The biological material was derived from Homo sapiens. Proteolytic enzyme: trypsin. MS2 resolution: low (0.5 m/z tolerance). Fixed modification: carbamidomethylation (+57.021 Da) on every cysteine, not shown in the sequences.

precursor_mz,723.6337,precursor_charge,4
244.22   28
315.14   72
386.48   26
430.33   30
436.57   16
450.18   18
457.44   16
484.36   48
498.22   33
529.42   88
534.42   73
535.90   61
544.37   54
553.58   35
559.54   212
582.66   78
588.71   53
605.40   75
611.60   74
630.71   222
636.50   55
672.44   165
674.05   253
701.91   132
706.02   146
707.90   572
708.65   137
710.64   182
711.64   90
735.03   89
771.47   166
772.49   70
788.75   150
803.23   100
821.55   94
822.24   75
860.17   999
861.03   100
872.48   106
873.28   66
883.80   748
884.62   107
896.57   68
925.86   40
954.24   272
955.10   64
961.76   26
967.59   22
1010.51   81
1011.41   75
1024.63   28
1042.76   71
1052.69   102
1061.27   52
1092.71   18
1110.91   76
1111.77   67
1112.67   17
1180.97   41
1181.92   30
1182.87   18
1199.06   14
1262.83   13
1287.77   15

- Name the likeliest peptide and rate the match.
  #1 KNHEEEVKGLQAQIASSGLTVE(+14.02)VDAPK: 90%

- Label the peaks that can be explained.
  y(2) 244.22; y(3) 315.14; y(7)^2 386.48; y(4) 430.33; y(5) 529.42; b(15)^3 559.54; y(6) 672.44; b(20)^3 707.90; y(7) 771.47; y(7) M+1 772.49; b(22)^3 788.75; b(14)^2 803.23; b(23)^3 821.55; b(24)^3 860.17; y(8) 872.48; y(8) M+1 873.28; b(25)^3 or y(25)^3 883.80; b(17)^2 925.86; b(18)^2 954.24; y(9)-H2O 967.59; b(19)^2 1010.51; y(10)-H2O 1024.63; y(10) 1042.76; b(20)^2 1061.27; b(21)^2 1110.91; y(13) 1287.77

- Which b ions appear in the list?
  b14, b15, b17, b18, b19, b20, b21, b22, b23 and b24.

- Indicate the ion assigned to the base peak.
  m/z 860.17: b(24)^3, the first 24 residues (KNHEEEVKGLQAQIASSGLTVEVD), charge 3+.

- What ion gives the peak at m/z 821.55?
  m/z 821.55 is b(23)^3: the first 23 residues (KNHEEEVKGLQAQIASSGLTVEV), charge 3+.

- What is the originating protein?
  Keratin, type I cytoskeletal 18 (KRT18, P05783), residues 215 to 241.